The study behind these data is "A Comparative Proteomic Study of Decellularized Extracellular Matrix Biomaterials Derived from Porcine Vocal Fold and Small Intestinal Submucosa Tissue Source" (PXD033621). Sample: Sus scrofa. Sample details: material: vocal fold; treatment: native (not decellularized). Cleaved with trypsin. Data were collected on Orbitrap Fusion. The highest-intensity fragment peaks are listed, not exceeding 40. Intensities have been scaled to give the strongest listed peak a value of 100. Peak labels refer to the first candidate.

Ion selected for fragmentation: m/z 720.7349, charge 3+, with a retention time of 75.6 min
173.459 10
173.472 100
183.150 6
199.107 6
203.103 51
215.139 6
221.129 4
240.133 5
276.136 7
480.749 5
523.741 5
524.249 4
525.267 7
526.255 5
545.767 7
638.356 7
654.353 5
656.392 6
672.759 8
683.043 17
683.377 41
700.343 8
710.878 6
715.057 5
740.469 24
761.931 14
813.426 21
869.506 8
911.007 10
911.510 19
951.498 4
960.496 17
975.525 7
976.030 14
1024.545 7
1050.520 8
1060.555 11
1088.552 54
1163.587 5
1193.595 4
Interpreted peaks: 183.150 is a2 | 525.267 is b5 | 638.356 is b6 | 683.043 is y20^3 | 710.878 is b13^2 | 715.057 is p-17^3 | 740.469 is y8 | 761.931 is y15^2 | 869.506 is y9 | 911.007 is y18^2 | 911.510 is y18^2 isotope | 975.525 is y19^2 | 976.030 is y19^2 isotope | 1050.520 is b10 | 1163.587 is b11
Candidate peptides:
#1 LPEGQLPDAELKEPAAGIALK (confidence 0.90)
Mods: none; Molecular formula: C97H162N24O31; Monoisotopic mass: 2159.1838 Da; Error: -0.4 ppm; Bonds covered: 9 of 20; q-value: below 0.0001; Order taken from the database: G4-Q5, P7-E10, P14-K21